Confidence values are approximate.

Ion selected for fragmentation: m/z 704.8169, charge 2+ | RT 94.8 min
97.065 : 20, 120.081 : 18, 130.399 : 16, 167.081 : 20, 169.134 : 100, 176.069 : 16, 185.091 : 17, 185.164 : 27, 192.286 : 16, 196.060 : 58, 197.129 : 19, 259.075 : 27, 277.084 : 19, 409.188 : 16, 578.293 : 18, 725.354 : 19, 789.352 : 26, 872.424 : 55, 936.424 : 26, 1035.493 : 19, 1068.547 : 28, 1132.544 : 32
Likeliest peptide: EM[+15.9949]PVFFNM[+15.9949]SFK (0.90)
Formula: C65H93N13O18S2
Share of listed intensity explained: 50%
Neutral mass: 1407.619 Da
Residues the ladder does not order: E1-M2, F6-K11
Labelled peaks: y6 (789.352) | y7 (936.424) | y8 (1035.493) | y9 (1132.544) | b2 (277.084) | y5-CH4SO (578.293) | y6-CH4SO (725.354) | y7-CH4SO (872.424) | y9-CH4SO (1068.547) | b2-H2O (259.075) | internal FFN (409.188) | F immonium (120.081)

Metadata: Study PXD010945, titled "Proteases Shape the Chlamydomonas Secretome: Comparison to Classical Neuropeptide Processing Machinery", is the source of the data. The sample was sourced from Chlamydomonas reinhardtii. Sample conditions: material: soluble secretome of mating gametes; extract: SDS-PAGE gel slice, tryptic digest. The digest was prepared with trypsin. MS instrument: Orbitrap Fusion.